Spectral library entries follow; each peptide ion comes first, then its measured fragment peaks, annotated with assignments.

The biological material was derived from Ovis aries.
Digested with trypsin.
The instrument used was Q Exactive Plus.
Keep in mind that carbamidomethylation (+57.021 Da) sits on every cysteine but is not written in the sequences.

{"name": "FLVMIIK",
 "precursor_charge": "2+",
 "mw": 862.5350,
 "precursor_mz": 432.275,
 "mz_array": [70.066, 72.081, 74.060, 84.045, 84.081, 86.097, 102.055, 104.053, 107.680, 110.071, 120.081, 129.102, 130.065, 130.086, 131.117, 136.075, 147.113, 155.118, 159.091, 175.119, 185.165, 190.226, 199.180, 201.123, 203.121, 213.159, 215.138, 217.136, 227.176, 229.118, 231.116, 233.165, 234.146, 242.186, 245.131, 260.197, 261.159, 272.170, 274.117, 294.179, 299.178, 308.771, 326.246, 340.259, 344.200, 360.226, 373.281, 383.170, 385.255, 429.287, 457.283, 504.322, 602.362, 603.389, 638.349, 716.465, 764.390, 764.510],
 "intensity_array": [0.04, 0.10, 0.01, 0.02, 0.08, 0.68, 0.01, 0.03, 0.01, 0.04, 1.00, 0.09, 0.01, 0.05, 0.01, 0.02, 0.14, 0.02, 0.02, 0.07, 0.02, 0.01, 0.09, 0.04, 0.05, 0.04, 0.01, 0.03, 0.02, 0.03, 0.20, 0.30, 0.01, 0.02, 0.04, 0.14, 0.08, 0.04, 0.01, 0.01, 0.02, 0.01, 0.01, 0.01, 0.17, 0.02, 0.05, 0.01, 0.02, 0.02, 0.04, 0.06, 0.02, 0.09, 0.02, 0.02, 0.02, 0.02],
 "ann": ["", "imm. V", "", "", "imm. K-NH3", "imm. L/I", "", "imm. M", "", "", "imm. F", "y1-H2O", "", "y1-NH3", "", "", "y1", "", "", "", "internal-LV-CO", "", "internal-II-CO", "", "internal-VM-CO", "internal-LV", "", "internal-MI-CO", "internal-II", "", "internal-VM", "a2", "", "y2-H2O", "internal-MI", "y2", "b2", "", "", "", "", "", "", "", "internal-LVM", "b3", "y3", "", "", "", "internal-LVMI", "y4", "", "y5", "", "", "", ""]}
Confidence: 99%